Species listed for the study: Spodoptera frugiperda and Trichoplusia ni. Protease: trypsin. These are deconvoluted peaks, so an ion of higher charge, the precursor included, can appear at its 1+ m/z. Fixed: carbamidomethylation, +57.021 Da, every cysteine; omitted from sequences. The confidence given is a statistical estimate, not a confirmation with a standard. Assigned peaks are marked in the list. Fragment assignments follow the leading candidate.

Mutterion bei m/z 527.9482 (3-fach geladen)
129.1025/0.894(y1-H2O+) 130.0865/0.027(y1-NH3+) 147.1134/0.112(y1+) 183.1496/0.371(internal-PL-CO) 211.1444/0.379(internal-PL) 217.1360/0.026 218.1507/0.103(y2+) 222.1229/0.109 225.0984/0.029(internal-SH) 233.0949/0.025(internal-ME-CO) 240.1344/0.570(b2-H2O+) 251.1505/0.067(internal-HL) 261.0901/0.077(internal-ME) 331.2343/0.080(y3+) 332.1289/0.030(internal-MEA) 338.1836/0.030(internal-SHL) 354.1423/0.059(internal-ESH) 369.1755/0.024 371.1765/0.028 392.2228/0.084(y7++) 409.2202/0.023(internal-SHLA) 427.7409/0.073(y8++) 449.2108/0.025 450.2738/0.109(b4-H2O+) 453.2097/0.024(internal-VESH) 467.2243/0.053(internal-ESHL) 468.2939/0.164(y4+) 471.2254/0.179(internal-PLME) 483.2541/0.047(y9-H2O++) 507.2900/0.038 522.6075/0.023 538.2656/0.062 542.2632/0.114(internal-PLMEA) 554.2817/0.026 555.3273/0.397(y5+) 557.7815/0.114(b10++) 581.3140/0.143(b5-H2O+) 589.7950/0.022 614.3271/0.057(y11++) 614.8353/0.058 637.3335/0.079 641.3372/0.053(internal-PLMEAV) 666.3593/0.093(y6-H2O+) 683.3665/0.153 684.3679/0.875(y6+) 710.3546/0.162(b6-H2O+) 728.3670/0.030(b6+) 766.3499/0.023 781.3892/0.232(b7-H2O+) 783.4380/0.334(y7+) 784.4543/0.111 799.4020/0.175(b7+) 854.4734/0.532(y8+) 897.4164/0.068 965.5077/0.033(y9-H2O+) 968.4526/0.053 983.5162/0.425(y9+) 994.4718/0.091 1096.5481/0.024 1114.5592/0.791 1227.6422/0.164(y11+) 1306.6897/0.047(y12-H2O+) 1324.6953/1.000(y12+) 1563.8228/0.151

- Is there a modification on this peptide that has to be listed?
  Nope.

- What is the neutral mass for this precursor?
  Evaluating 3 × (m/z − 1.00728) gives 1580.823 Da.

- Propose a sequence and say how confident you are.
  1) EKPLMEAVESHLAK, 99%

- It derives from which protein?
  RNA helicase (LOC113498669, A0A7E5W1T2, Trichoplusia ni), residues 395 to 408.

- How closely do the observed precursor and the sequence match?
  The calculated m/z comes out at 527.9484, for an error of -0.3 ppm.

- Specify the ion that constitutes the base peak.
  The ion observed at m/z 1324.6953 is y12+. It represents the last 12 residues (PLMEAVESHLAK), charge 1+.